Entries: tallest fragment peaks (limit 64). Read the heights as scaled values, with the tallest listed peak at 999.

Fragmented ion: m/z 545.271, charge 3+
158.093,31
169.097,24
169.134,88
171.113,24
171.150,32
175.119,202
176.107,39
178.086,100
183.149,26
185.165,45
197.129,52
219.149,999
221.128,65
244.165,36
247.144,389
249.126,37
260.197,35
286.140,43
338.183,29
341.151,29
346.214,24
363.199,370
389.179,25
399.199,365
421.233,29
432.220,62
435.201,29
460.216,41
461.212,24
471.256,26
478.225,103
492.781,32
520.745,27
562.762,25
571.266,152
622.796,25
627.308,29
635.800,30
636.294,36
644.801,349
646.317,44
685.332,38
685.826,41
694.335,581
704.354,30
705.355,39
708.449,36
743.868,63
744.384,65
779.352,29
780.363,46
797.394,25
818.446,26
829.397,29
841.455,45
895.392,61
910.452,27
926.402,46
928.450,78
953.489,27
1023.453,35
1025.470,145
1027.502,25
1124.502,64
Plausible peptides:
* FVVFTQDYRN(+0.98)STR (98%)
Calculated monoisotopic mass: 1632.7896 Da | Intensity explained: 73% | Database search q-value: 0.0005 | Observed mass: 1632.791 Da
Assignments: 158.093 -> y1-NH3, 175.119 -> y1, 219.149 -> a2, 221.128 -> FT-CO internal, 247.144 -> b2, 249.126 -> FT internal, 346.214 -> b3, 363.199 -> y3, 399.199 -> y6^2+, 435.201 -> DYR internal, 460.216 -> y4-H2O, 478.225 -> y4, 520.745 -> y8^2+, 571.266 -> y9^2+, 627.308 -> b10-H2O^2+, 635.800 -> y10-H2O^2+, 644.801 -> y10^2+, 685.332 -> y11-H2O^2+, 685.826 -> y11-NH3^2+, 694.335 -> y11^2+, 705.355 -> b6-NH3, 743.868 -> y12^2+, 780.363 -> y6-NH3, 797.394 -> y6, 895.392 -> y7-NH3, 1023.453 -> y8-NH3, 1124.502 -> y9-NH3

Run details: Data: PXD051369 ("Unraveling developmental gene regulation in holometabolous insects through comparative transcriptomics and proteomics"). organism=Bombyx mori. Sample details: material: whole animal; time: egg, freshly laid (white); stage: egg. Proteins were cut into peptides with trypsin. MS/MS on Orbitrap Exploris 480, fragmentation by HCD.